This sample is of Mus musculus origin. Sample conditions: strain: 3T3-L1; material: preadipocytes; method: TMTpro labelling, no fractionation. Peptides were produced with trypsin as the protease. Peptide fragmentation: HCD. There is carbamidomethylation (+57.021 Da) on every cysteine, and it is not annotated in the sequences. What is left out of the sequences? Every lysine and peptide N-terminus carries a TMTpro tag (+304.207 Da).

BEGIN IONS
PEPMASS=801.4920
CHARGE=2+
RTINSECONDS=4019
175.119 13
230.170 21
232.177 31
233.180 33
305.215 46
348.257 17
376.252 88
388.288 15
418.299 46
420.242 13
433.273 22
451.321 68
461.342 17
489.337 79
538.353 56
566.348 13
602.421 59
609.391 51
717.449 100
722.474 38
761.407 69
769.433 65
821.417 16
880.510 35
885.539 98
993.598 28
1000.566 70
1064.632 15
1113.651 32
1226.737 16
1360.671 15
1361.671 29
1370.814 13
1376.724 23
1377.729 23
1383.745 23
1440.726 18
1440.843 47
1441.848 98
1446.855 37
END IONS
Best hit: AILN[Deamidated]YIASK
Estimated probability: 0.99
Mods: deamidation on N4
Elemental formula: C62[13C]14H126N12[15N]4O20
Monoisotopic mass: 1600.9685 Da
Precursor mass error: +0.6 ppm
Protein: Glutathione S-transferase A3 (Gsta3, P30115)
Taxon: Mus musculus
Stretches of unproven order: none
Marked peaks:
whole tag 305.22
a1+ 348.26
b1+ 376.25
y1+ 451.32
a2+ 461.34
b2+ 489.34
y2+ 538.35
b3+ 602.42
y3+ 609.39
b4+ 717.45
y4+ 722.47
b5+ 880.51
y5+ 885.54
b6+ 993.60
y6+ 1000.57
b7+ 1064.63
y7+ 1113.65
y8+ 1226.74